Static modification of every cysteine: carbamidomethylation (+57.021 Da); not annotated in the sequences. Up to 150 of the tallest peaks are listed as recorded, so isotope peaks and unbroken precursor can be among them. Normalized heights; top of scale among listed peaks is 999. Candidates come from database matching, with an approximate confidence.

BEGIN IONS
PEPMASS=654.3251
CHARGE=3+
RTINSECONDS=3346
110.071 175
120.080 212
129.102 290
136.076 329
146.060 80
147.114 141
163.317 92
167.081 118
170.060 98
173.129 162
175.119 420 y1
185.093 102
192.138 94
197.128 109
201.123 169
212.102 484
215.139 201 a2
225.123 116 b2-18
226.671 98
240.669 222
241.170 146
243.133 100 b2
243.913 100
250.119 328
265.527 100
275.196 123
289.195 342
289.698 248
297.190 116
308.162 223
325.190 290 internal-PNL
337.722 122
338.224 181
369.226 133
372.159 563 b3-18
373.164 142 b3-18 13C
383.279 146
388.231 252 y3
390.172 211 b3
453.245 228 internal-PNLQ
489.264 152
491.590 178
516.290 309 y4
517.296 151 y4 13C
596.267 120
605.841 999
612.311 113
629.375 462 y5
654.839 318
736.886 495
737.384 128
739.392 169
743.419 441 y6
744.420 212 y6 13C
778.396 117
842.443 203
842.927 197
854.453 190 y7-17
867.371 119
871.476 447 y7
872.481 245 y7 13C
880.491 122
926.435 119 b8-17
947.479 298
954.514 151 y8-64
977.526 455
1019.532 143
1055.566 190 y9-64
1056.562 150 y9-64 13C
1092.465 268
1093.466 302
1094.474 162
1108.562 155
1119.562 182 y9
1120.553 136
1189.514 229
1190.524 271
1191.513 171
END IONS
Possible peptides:
1. ELM(+15.99)PNLQTM(+15.99)QNLQNVR: very strong, 99%
Mods: oxidation on M3 and oxidation on M9 | Chemical formula: C80H137N25O28S2 | Monoisotopic mass: 1959.9506 Da | Precursor mass error: +1.4 ppm | Bonds covered: 9 of 15 | Protein: Helicase associated domain (Ha2) protein (TGME49_318440, A0A125YMN8) | Position in protein: 2211-2226 | Order not fixed by the main ion series: E1-L2, P4-Q7, T8-M9, N14-V15

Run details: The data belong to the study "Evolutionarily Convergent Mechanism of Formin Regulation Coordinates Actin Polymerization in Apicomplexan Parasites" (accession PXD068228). Species: Toxoplasma gondii ME49. Sample conditions: strain: ME49; extract: in-gel tryptic digest. Digestion: trypsin. MS used: Orbitrap Eclipse.